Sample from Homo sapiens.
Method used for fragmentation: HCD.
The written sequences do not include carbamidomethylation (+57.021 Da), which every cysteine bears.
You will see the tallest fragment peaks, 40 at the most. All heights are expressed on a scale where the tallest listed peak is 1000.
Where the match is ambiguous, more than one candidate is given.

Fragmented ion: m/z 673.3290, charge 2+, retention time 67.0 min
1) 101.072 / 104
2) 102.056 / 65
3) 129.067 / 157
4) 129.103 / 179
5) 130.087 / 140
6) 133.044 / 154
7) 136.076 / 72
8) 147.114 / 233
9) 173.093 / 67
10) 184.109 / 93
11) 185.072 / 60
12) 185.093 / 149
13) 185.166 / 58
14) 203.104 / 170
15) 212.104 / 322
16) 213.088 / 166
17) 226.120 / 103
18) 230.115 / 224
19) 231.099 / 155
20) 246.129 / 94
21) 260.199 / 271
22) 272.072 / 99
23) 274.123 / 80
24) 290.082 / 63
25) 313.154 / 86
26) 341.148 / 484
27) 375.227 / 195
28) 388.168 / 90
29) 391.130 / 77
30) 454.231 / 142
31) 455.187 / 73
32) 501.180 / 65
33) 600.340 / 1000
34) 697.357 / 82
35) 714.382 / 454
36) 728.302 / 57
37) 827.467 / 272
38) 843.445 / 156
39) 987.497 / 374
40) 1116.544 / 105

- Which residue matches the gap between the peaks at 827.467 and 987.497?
  Gap: 160.030 | Match: cysteine (C) with carbamidomethylation | Residue mass: 160.031

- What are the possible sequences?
  GATECLNPQDLK
Probability: 99%

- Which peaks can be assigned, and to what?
  - a2, 101.072
- immonium E, 102.056
- b2, 129.067
- y1-H2O, 129.103
- y1-NH3, 130.087
- immonium C(cam), 133.044
- y1, 147.114
- int. AT, 173.093
- int. TE-CO, 203.104
- b3-H2O, 212.104
- int. TE-H2O, 213.088
- int. PQ, 226.120
- b3, 230.115
- int. TE, 231.099
- int. CL-CO, 246.129
- y2, 260.199
- int. EC-H2O, 272.072
- int. CL, 274.123
- int. EC, 290.082
- b4-H2O, 341.148
- y3, 375.227
- int. CLN, 388.168
- int. TEC, 391.130
- int. PQDL, 454.231
- b5-H2O, 501.180
- y5, 600.340
- y6-NH3, 697.357
- y6, 714.382
- b7-H2O, 728.302
- y7, 827.467
- y8, 987.497
- y9, 1116.544